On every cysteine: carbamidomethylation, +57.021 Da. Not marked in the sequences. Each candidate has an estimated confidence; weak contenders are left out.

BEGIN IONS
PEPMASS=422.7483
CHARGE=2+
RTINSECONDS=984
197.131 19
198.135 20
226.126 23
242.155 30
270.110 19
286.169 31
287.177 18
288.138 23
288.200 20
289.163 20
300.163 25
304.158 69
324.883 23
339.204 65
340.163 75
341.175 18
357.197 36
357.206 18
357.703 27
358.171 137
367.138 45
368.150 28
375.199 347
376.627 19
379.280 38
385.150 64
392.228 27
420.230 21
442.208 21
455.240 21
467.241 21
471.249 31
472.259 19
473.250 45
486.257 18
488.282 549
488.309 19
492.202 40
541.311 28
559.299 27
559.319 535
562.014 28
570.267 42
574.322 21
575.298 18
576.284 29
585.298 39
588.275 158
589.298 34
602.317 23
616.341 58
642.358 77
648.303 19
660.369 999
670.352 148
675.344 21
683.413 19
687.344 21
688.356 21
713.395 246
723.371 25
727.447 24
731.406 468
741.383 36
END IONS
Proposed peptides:
1) LATAIAER: 99%
Modified residues: none
Theoretical neutral mass: 843.4814 Da
Precursor mass error: +0.7 ppm
Explained intensity: 69%
Bonds covered: 6 of 7
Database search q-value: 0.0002
Protein match: 6-phosphogluconolactonase (pgl, Q578Q8)
Location: 26-33
Order not fixed by the main ion series: E7-R8
Matched peaks: 304.158 = y2, 339.204 = b4-H2O, 357.197 = y7-H2O²⁺, 357.206 = b4, 358.171 = y3-NH3, 375.199 = y3, 471.249 = y4-NH3, 488.282 = y4, 541.311 = y5-H2O, 559.319 = y5, 642.358 = y6-H2O, 660.369 = y6, 713.395 = y7-H2O, 731.406 = y7

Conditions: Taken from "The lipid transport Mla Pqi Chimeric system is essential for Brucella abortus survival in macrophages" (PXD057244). The sample was prepared from Brucella abortus. Sample conditions: material: cell lysate; extract: Strep-tag affinity pull-down of MpcA (MagStrep XT beads). Digest: trypsin. Source instrument: timsTOF Pro.